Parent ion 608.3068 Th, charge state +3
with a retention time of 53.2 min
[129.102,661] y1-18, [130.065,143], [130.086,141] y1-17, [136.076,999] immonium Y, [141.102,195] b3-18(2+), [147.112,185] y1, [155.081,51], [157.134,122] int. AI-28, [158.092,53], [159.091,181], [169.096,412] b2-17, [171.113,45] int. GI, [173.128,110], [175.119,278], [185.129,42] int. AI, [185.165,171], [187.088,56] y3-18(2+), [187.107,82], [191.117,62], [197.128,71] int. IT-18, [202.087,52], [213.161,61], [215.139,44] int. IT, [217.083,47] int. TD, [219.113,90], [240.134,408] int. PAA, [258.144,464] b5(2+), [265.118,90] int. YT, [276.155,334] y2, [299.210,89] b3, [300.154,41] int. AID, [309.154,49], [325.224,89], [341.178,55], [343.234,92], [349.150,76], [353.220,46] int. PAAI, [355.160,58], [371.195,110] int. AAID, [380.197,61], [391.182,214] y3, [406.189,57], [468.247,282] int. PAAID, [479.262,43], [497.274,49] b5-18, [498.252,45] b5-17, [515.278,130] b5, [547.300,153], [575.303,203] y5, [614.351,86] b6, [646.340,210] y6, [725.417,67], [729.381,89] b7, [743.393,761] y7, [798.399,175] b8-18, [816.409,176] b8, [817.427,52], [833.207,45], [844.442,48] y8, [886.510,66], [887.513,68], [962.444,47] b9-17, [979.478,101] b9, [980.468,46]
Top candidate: KGITDVDSYTPAAIDEK - 0.99
Modified residues: none; Theoretical neutral mass: 1821.8996 Da; Matched intensity: 75%; Bond coverage: 12 of 16; Observed mass: 1821.899 Da; Residues the ladder does not order: K1-I3, T4-D5, A13-I14

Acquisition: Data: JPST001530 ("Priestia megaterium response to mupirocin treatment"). Material from Priestia megaterium NBRC 15308 = ATCC 14581 was analysed. The sample: strain: NBRC 15308 (ATCC 14581). The protease here was trypsin. Mass spectrometer used: Q Exactive.